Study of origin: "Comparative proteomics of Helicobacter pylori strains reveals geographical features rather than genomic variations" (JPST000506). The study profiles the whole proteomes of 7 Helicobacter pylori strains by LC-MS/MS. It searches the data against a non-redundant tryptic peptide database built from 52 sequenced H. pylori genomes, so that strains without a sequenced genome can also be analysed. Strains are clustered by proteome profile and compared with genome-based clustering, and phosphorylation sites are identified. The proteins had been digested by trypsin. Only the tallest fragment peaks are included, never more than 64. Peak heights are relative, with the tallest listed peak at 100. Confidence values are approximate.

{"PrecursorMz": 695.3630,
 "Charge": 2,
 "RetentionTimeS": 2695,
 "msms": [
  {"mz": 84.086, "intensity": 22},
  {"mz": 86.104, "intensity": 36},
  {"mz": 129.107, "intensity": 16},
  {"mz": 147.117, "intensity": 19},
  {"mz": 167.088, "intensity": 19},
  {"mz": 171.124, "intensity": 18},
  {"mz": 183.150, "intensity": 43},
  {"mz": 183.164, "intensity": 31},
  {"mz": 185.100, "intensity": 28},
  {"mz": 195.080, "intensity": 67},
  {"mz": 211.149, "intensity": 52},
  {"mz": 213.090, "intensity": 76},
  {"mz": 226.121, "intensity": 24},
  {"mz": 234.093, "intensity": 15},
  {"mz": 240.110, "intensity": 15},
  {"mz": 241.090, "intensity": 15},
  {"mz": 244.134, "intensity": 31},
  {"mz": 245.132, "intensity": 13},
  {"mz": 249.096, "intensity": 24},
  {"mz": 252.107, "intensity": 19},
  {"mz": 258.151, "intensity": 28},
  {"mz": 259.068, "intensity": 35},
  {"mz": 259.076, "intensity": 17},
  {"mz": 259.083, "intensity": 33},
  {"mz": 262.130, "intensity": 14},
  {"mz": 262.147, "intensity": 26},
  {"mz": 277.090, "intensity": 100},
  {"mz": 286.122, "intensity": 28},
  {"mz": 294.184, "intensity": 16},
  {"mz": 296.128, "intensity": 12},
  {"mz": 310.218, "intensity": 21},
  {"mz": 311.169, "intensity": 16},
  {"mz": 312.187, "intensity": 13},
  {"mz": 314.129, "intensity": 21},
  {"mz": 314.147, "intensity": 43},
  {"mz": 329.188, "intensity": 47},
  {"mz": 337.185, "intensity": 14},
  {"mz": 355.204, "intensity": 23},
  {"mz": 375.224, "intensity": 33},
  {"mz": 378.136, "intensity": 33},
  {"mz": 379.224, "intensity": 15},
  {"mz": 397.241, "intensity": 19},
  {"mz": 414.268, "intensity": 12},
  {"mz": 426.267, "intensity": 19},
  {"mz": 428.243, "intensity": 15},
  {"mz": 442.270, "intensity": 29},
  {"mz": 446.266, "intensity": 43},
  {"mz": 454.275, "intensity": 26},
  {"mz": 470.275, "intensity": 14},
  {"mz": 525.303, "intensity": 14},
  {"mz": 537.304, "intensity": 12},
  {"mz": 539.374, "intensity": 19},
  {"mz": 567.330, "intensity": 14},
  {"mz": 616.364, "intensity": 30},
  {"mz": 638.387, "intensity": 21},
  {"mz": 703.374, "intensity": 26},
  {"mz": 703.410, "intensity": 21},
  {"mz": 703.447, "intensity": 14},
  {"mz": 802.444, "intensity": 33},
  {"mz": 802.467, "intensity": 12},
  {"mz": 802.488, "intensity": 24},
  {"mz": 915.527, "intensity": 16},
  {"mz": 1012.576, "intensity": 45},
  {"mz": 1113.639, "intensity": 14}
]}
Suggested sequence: M[Oxidation]ETPIVSGIALDK
Conf.: secure
Theoretical neutral mass: 1388.7221 Da
From protein: Aspartokinase (lysC, O25827)
Protein positions: 250-262
Organism: Helicobacter pylori
Observed mass: 1388.711 Da
Ions assigned: 147.117 y1+ | 262.147 y2+ | 375.224 y3+ | 446.266 y4+ | 616.364 y6+ | 703.410 y7+ | 802.467 y8+ | 915.527 y9+ | 1012.576 y10+ | 1113.639 y11+ | 277.090 b2+ | 378.136 b3+ | 244.134 y2-H2O+ | 428.243 y4-H2O+ | 213.090 b2-CH4SO+ | 259.076 b2-H2O+ | 249.096 a2+ | 310.218 int(PIV) | 329.188 int(SGIA) | 397.241 int(PIVS)